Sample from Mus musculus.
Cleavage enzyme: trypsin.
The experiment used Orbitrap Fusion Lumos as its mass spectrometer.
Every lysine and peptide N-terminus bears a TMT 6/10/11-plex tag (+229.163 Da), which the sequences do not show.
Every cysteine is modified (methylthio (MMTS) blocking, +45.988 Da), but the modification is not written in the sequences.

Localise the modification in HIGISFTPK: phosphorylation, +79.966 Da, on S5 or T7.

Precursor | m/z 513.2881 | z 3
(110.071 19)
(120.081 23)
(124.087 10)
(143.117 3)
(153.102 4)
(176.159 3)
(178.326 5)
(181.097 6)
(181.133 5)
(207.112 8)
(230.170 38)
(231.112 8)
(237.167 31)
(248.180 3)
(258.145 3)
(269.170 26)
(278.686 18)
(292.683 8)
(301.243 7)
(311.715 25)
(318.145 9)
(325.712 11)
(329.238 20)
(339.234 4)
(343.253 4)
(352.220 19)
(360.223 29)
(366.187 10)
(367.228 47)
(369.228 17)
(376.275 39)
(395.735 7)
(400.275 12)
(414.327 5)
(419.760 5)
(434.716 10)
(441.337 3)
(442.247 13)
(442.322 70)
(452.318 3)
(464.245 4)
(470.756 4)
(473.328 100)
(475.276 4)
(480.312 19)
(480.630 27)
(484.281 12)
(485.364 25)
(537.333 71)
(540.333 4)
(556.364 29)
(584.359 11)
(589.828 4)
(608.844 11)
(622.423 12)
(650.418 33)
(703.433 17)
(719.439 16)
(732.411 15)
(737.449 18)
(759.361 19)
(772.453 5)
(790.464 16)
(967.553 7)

Placement on T7 fits b5^2 at 369.228 and b5 at 737.449; placement on S5 does not. The site turns out to be T7: HIGISFT(ph)PK.

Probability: 0.99
Assignments: 110.071 (H immonium) | 120.081 (F immonium) | 230.170 (tag ion) | 237.167 (y2^2) | 258.145 (internal GIS) | 269.170 (b3^2) | 278.686 (y3-H3PO4^2) | 325.712 (b4^2) | 339.234 (a1) | 352.220 (y4-H3PO4^2) | 360.223 (b5-H2O^2) | 367.228 (b1) | 369.228 (b5^2) | 376.275 (y1) | 395.735 (y5-H3PO4^2) | 452.318 (a2) | 473.328 (y2) | 480.312 (b2) | 480.630 (precursor-H3PO4^3) | 484.281 (b7-H3PO4^2) | 537.333 (b3) | 556.364 (y3-H3PO4) | 622.423 (a4) | 650.418 (b4) | 703.433 (y4-H3PO4) | 719.439 (b5-H2O) | 737.449 (b5) | 790.464 (y5-H3PO4) | 967.553 (b7-H3PO4)